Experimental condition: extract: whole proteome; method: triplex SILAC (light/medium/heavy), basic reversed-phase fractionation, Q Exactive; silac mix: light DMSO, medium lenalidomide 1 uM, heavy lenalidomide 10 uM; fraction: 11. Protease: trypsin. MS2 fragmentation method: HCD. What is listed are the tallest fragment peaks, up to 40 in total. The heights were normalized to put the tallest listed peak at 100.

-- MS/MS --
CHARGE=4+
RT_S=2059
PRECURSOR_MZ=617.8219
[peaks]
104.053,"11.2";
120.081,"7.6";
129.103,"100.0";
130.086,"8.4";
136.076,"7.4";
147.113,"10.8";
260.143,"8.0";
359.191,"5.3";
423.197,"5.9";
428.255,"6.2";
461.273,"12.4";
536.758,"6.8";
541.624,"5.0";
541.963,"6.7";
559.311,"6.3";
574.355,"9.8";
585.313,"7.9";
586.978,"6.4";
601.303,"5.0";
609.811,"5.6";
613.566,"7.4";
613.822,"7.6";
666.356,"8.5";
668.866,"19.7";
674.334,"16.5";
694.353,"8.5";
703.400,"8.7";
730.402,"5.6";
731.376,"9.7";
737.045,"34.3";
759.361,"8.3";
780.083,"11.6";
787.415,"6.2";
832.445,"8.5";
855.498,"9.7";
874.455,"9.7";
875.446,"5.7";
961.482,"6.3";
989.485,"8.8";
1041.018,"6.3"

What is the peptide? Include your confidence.
MKKAEEEYKLEKEEEISNLK
Est. probability: 99%

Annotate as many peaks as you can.
129.103,y1-18
737.045,y18^3
461.273,y4
104.053,imm M
147.113,y1
574.355,y5
703.400,y6
832.445,y7
694.353,y17^3
666.356,y11^2
130.086,b3^3
260.143,b2
613.822,precursor-17^4 isotope
136.076,imm Y
613.566,precursor-17^4
541.963,y13^3 isotope
1041.018,y17^2
961.482,y8
609.811,y10^2
730.402,y12^2
601.303,y10-17^2
541.624,y13^3

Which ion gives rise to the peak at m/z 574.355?
At m/z 574.355 the ion is y5, which denotes the last 5 residues (ISNLK), charge 1+.